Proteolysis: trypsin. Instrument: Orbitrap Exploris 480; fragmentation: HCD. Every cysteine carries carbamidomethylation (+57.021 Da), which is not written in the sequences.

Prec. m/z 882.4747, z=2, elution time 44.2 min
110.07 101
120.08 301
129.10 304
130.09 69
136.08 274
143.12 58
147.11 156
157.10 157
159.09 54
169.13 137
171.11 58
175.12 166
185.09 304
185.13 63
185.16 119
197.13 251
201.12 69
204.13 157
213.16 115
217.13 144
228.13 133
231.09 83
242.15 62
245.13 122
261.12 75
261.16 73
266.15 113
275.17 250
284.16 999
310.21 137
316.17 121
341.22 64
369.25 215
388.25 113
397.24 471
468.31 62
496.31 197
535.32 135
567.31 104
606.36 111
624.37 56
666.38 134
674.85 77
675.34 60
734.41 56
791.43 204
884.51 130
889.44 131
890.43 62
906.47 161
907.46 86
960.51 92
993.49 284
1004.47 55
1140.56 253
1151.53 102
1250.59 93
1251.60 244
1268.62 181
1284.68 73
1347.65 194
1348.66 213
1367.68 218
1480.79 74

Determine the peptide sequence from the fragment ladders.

For the precursor at m/z 882.4747 in charge state 2+, the neutral mass is 1762.935 Da.

The y-ion series, read from the C-terminus, with a start of 19.018 (water plus a proton):
y1 147.11: +128.09 = K
y2 204.13: +57.02 = G
y3 275.17: +71.04 = A
y4 388.25: +113.08 = L/I
y5 535.32: +147.07 = F
y6 606.36: +71.04 = A
y ion 734.41: +128.05 = tentatively Q, or A + G, order unknown
y ion 791.43: +57.02 = G
y ion 906.47: +115.04 = tentatively D
y ion 993.49: +87.02 = S
y ion 1140.56: +147.07 = F
y ion 1268.62: +128.06 = Q
y ion 1367.68: +99.06 = V
Last y -> MH+ (whole peptide): 396.26 = unidentified residues

b series, N-terminal residue first, counted from a proton (1.007):
b2 185.09: +184.08 = tentatively P + S, order unknown
b3 284.16: +99.07 = V
b4 397.24: +113.08 = L/I
b5 496.31: +99.07 = V
b6 624.37: +128.06 = Q

Putting the steps together: <gap 184.08>VLVQFS<gap 115.04>G<gap 128.05>AFLAGK. This is not a full sequence. L stands for leucine or isoleucine, which have the same mass.

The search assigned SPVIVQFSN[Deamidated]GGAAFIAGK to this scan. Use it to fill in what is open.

184.08 Da is SP, whose residues add up to 184.085.
115.04 Da is N[Deamidated], whose residues add up to 115.027.
128.05 Da is GA, whose residues add up to 128.059.
The whole peptide comes to 1762.925 Da, against 1762.935 measured.

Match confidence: almost certain, 99%
Peaks accounted for: immonium F = 120.08, y1-H2O+ = 129.10, y1-NH3+ = 130.09, y1+ = 147.11, a2+ = 157.10, int(PV-CO) = 169.13, b2+ = 185.09, int(IA) = 185.13, int(VI-CO) = 185.16, int(PV) = 197.13, y2+ = 204.13, int(VI) = 213.16, int(VQ) = 228.13, int(IAG) = 242.15, int(FI) = 261.16, b3-H2O+ = 266.15, y3+ = 275.17, b3+ = 284.16, int(PVI) = 310.21, int(IVQ) = 341.22, a4+ = 369.25, y4+ = 388.25, b4+ = 397.24, a5+ = 468.31, b5+ = 496.31, y5+ = 535.32, y6+ = 606.36, b6+ = 624.37, y14-H2O++ = 675.34, y8+ = 734.41, y9+ = 791.43, y10-NH3+ = 889.44, y10+ = 906.47, y11+ = 993.49, y12+ = 1140.56, y13-H2O+ = 1250.59, y13-NH3+ = 1251.60, y13+ = 1268.62, y14+ = 1367.68, y15+ = 1480.79